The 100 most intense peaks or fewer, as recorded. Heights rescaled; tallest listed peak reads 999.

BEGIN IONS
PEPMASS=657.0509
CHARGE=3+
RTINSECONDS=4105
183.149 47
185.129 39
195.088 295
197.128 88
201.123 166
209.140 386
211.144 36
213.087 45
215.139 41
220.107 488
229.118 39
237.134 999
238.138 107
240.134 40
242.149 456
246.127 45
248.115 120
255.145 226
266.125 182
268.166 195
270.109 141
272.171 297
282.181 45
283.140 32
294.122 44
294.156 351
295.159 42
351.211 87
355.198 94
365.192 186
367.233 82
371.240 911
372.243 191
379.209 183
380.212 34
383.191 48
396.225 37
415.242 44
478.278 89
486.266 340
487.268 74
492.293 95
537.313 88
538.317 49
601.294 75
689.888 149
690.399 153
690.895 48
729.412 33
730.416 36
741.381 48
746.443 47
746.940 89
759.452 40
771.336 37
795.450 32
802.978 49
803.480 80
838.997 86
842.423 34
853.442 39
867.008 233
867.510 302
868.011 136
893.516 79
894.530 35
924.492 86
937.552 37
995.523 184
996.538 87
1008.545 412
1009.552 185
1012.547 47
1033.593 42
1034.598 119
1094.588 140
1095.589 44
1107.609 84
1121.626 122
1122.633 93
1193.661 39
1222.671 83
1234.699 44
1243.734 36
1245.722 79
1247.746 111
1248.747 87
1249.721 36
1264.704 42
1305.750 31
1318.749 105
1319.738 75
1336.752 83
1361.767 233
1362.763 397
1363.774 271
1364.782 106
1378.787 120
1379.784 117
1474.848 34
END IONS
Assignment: VHGAILPAVVAALRDDVPR [high]
Monoisotopic mass: 1968.1269 Da | Mass error: +2.0 ppm | Explained intensity: 61% | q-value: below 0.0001 | Measured neutral mass: 1968.131 Da
Peak labels:
mz,ion
237.134,b2
371.240,y3
242.149,internal-GAI
209.140,a2
294.156,b3
486.266,y4
867.510,y17 2+ 13C
272.171,y2
195.088,internal-HG
1361.767,y13-NH3
867.008,y17 2+
255.145,y2-NH3
268.166,internal-PAV
372.243,y3 13C
365.192,b4
995.523,y9-NH3
379.209,internal-HGAI
266.125,internal-HGA
689.888,y13 2+
1094.588,y10-NH3
868.011,y17 2+ 13C2
1378.787,y13
1379.784,y13 13C
238.138,b2 13C
478.278,b5
197.128,internal-VP
924.492,y8-NH3
367.233,internal-PAVV
803.480,y15 2+ 13C
601.294,y5
487.268,y4 13C
802.978,y15 2+
746.443,y14 2+
1012.547,y9
183.149,internal-LP-CO
282.181,internal-LPA
1095.589,y10-NH3 13C
295.159,b3 13C
1264.704,y12-NH3
759.452,b8
853.442,y7-NH3
1193.661,y11-NH3
185.129,internal-AI
211.144,internal-LP
380.212,internal-HGAI 13C
1474.848,y14-NH3

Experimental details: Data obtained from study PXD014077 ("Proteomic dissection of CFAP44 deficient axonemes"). Sample: Leishmania mexicana MHOM/GT/2001/U1103. Sample details: strain: MHOM/GT/2001/U1103 Cas9 T7; material: flagellar skeletons (axonemes) of promastigotes; genotype: parental (Cas9 T7); extract: detergent- and salt-insoluble flagellar skeleton fraction. Proteins were subjected to digestion with trypsin. Instrument: Q Exactive; fragmentation: HCD.